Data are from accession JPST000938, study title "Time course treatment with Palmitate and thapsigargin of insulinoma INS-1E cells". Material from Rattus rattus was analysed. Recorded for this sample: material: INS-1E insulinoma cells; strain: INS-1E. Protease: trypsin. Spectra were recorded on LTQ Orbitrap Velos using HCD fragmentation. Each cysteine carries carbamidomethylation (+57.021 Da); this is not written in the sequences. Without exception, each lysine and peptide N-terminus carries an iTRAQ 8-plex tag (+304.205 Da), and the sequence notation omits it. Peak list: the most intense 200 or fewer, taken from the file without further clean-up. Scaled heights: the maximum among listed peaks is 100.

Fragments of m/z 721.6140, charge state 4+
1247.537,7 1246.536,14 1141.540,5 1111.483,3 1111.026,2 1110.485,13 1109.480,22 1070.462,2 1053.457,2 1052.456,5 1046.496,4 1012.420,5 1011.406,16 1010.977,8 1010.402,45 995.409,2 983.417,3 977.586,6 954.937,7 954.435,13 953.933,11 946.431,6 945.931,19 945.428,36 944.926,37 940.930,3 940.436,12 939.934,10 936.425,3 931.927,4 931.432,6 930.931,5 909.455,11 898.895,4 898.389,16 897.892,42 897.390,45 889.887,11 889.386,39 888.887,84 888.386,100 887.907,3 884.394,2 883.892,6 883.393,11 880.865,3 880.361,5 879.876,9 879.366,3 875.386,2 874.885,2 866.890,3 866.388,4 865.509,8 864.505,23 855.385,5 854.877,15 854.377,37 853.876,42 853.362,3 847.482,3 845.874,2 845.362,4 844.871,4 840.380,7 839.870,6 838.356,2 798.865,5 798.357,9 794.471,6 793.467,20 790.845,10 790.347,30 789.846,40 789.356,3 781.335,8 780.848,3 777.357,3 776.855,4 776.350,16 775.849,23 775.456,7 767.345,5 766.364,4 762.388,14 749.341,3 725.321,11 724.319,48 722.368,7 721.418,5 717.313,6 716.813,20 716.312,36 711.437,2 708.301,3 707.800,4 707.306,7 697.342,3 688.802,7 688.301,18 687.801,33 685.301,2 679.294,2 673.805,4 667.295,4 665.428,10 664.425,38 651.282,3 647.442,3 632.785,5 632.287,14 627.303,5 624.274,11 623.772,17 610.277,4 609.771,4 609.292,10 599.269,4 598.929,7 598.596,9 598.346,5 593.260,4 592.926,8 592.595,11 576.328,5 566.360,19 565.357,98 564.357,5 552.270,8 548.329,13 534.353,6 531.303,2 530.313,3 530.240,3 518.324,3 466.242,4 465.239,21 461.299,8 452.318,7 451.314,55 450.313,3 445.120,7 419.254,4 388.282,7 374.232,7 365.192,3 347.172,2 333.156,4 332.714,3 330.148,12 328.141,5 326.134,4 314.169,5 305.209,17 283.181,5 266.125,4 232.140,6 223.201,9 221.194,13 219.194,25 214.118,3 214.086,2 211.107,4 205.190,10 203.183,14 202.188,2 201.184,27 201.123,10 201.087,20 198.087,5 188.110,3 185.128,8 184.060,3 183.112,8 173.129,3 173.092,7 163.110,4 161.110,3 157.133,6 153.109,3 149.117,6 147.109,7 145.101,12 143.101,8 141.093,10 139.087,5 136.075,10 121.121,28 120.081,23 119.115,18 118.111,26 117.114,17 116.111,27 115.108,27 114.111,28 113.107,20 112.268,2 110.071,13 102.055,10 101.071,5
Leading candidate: CSGN(deam)GGGDVHQGFQSLLAEVNK, probability 0.99
Modified residues: deamidation on N4
Calculated monoisotopic mass: 2882.4442 Da
Cleavages seen: 20 of 21
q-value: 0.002
Source protein: Serpin B6 (Serpinb6a, A0ABK0LM84)
Residues the ladder does not order: G7-D8
Matched peaks:
m/z 101.07: immonium Q
m/z 102.06: immonium E
m/z 110.07: immonium H
m/z 113.11: reporter
m/z 114.11: reporter
m/z 115.11: reporter
m/z 116.11: reporter
m/z 117.11: reporter
m/z 118.11: reporter
m/z 119.12: reporter
m/z 121.12: reporter
m/z 157.13: LA-CO internal
m/z 173.09: AE-CO internal
m/z 173.13: SL-CO internal
m/z 183.11: SL-H2O internal
m/z 185.13: LA internal
m/z 201.09: AE internal
m/z 201.12: SL internal
m/z 214.12: VN internal
m/z 266.13: HQ internal
m/z 283.18: y(2)++
m/z 305.21: whole tag
m/z 314.17: LAE internal
m/z 332.71: y(3)++
m/z 333.16: QGF internal
m/z 365.19: VHQ internal
m/z 451.31: y(1)
m/z 452.32: y(1) M+1
m/z 465.24: b(1)
m/z 466.24: b(1) M+1
m/z 548.33: y(2)-NH3
m/z 552.27: b(2)
m/z 565.36: y(2)
m/z 566.36: y(2) M+1
m/z 609.29: b(3)
m/z 623.77: b(10)++
m/z 624.27: b(10)++ M+1
m/z 664.43: y(3)
m/z 665.43: y(3) M+1
m/z 679.29: b(11)-NH3++
m/z 687.80: b(11)++
m/z 688.30: b(11)++ M+1
m/z 688.80: b(11)++ M+2
m/z 716.31: b(12)++
m/z 716.81: b(12)++ M+1
m/z 717.31: b(12)++ M+2
m/z 724.32: b(4)
m/z 725.32: b(4) M+1
m/z 775.46: y(4)-H2O
m/z 780.85: b(13)-H2O++
m/z 781.34: b(5)
m/z 789.85: b(13)++
m/z 790.35: b(13)++ M+1
m/z 790.85: b(13)++ M+2
m/z 793.47: y(4)
m/z 794.47: y(4) M+1
m/z 838.36: b(6)
m/z 844.87: b(14)-H2O++
m/z 845.36: b(14)-NH3++
m/z 845.87: b(14)-NH3++ M+1
m/z 847.48: y(5)-NH3
m/z 853.88: b(14)++
m/z 854.38: b(14)++ M+1
m/z 854.88: b(14)++ M+2
m/z 855.39: b(14)++ M+3
m/z 864.51: y(5)
m/z 865.51: y(5) M+1
m/z 888.39: b(15)-H2O++
m/z 888.89: b(15)-H2O++ M+1
m/z 889.39: b(15)-H2O++ M+2
m/z 889.89: b(15)-H2O++ M+3
m/z 897.39: b(15)++
m/z 897.89: b(15)++ M+1
m/z 898.39: b(15)++ M+2
m/z 898.90: b(15)++ M+3
m/z 944.93: b(16)-H2O++
m/z 945.43: b(16)-H2O++ M+1
m/z 945.93: b(16)-H2O++ M+2
m/z 946.43: b(16)-H2O++ M+3
m/z 953.93: b(16)++
m/z 954.44: b(16)++ M+1
m/z 954.94: b(16)++ M+2
m/z 977.59: y(6)
m/z 1010.40: b(8)
m/z 1011.41: b(8) M+1
m/z 1012.42: b(8) M+2
m/z 1109.48: b(9)
m/z 1110.49: b(9) M+1
m/z 1111.48: b(9) M+2
m/z 1246.54: b(10)
m/z 1247.54: b(10) M+1